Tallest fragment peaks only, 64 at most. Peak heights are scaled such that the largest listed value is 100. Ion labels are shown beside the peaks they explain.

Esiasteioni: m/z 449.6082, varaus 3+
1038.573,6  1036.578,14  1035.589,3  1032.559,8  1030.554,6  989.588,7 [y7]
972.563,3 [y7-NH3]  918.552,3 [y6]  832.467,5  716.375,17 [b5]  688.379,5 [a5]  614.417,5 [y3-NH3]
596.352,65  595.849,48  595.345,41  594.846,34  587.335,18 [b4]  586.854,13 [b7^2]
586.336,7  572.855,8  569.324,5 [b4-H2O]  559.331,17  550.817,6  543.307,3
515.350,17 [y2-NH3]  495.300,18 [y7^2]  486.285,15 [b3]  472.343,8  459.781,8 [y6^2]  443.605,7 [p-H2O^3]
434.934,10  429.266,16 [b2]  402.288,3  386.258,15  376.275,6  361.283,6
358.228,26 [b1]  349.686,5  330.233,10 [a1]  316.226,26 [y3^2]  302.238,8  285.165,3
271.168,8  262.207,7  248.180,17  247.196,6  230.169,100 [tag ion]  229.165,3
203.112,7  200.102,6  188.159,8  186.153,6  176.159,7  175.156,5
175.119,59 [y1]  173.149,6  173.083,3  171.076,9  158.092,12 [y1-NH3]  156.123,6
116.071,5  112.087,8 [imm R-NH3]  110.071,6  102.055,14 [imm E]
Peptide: [TMT6plex]-QAGTEVK[TMT6plex]R - firm
Molecular formula: C52[13C]8H105N15[15N]2O17; Error: -4.1 ppm; Explained intensity: 48%; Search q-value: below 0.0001; From protein: UBX domain-containing protein 4 (Ubxn4, Q8VCH8); Protein positions: 300-307; Protein's organism: Mus musculus; Neutral mass: 1345.803 Da

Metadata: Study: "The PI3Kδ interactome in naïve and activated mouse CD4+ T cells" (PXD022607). Sample origin: Mus musculus. The sample: material: CD4+ T cell blasts; extract: streptavidin affinity purification; mixed: p110δ-AviTag vs control pull-down, unstimulated vs TCR-stimulated. Peptides were produced with trypsin as the protease. The peptide ions were fragmented by HCD; the mass spectrometer was Q Exactive Plus.